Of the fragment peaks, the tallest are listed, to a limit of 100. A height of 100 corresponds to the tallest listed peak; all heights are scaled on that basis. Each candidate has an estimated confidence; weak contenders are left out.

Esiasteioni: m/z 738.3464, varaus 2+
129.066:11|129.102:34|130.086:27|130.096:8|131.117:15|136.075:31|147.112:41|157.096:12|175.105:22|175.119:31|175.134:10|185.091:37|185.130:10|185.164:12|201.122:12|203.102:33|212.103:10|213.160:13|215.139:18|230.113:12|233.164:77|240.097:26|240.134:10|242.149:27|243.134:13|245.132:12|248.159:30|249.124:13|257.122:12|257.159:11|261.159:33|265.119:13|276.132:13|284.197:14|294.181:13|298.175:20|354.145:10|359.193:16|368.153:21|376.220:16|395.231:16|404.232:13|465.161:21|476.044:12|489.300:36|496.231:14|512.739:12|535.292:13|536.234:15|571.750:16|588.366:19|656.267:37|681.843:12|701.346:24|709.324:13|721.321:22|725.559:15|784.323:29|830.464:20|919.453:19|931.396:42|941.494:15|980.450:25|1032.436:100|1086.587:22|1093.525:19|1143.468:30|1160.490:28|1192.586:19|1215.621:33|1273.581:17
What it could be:
- TTLQTFQC[+57.0215]YGEK, probability 0.99
Modifications: carbamidomethylation on C8 | Error: +1.4 ppm | Share of listed intensity explained: 38% | Cleavages seen: 8 of 11 | Residues the ladder does not order: Y9-E11
Explained peaks:
y1-18	129.10
y1-17	130.09
imm Y	136.08
y1	147.11
a2	175.11
b2-18	185.09
b2	203.10
b3-18	298.18
y4	496.23
y9-18^2	571.75
y5	656.27
y6	784.32
y7	931.40
b8	980.45
y8	1032.44
y9-17	1143.47
y9	1160.49
y10	1273.58
Likely interfering peptide: FLEQQNQVLQTK (2+, m/z 738.40): y2 248.16, b2 261.16, y4 489.30, y5 588.37, y7 830.46, y9 1086.59, y10 1215.62

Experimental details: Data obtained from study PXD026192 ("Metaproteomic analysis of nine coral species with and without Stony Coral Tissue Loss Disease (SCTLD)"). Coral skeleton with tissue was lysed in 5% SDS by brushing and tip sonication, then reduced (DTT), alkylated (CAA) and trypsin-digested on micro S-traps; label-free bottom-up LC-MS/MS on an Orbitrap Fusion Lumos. Sample details: organism: Colpophyllia natans; material: coral nubbin (tissue with skeleton). The peptides come from proteins digested with trypsin. The data come from Orbitrap Fusion Lumos.